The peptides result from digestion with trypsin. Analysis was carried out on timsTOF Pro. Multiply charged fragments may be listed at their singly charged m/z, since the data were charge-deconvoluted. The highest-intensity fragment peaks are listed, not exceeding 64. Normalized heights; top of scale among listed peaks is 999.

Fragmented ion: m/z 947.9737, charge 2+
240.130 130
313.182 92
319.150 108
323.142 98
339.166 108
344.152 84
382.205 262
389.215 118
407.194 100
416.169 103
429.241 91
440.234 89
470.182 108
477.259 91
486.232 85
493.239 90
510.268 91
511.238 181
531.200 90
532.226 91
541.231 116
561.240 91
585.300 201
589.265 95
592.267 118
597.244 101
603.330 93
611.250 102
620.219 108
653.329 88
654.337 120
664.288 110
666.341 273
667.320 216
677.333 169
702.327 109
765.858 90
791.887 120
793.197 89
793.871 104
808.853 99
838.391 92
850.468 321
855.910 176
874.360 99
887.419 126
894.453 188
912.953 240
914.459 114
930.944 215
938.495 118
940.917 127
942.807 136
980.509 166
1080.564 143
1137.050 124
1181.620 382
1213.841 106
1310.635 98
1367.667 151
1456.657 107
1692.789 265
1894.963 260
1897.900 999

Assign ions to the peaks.
- 666.341: y5
- 850.468: y7
- 1080.564: y9
- 1181.620: y10
- 1310.635: y11
- 1367.667: y12
- 791.887: y14^2+
- 855.910: y15^2+
- 313.182: b3
- 585.300: b6
- 1692.789: y15-H2O
- 382.205: b4-H2O
- 510.268: b5-H2O

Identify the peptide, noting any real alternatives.
ALQSQGETTEAINYLEK [99%]

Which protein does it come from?
Tetratricopeptide repeat protein 29 (Ttc29, Q80VM3), residues 323 to 339.

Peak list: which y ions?
y5, y7, y9, y10, y11, y12, y14 and y15.

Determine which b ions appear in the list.
b3 and b6.

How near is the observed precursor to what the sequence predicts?
Computed m/z 947.9733, giving +0.5 ppm error.